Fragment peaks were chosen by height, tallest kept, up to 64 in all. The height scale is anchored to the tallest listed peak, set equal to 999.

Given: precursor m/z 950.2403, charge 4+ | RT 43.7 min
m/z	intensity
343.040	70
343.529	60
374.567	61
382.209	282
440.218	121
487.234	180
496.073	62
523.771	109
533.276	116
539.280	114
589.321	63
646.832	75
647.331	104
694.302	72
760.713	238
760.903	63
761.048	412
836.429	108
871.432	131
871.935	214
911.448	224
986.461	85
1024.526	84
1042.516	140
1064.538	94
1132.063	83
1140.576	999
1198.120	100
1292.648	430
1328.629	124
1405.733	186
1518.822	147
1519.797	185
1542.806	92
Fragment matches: 1328.629 -> y12+; 871.432 -> y17++; 1042.516 -> y20++; 1140.576 -> y22++; 760.713 -> y22+++; 382.209 -> b5+; 1064.538 -> b12+; 1292.648 -> b14+; 1405.733 -> b15+; 1518.822 -> b16+; 1132.063 -> y22-NH3++; 440.218 -> int(PVDQ); 539.280 -> int(PVDQV); 761.048 -> y22+++ M+1; 871.935 -> y17++ M+1
Assignment: GPGGIPAGENTILDIIPVDQVAGATIGITAHAMDVEER (prob. 60%)

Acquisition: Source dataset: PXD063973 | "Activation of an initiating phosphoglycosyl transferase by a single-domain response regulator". organism=Myxococcus xanthus DK 1622. Proteins were subjected to digestion with trypsin. How were the spectra acquired? On Orbitrap Exploris 480, using HCD.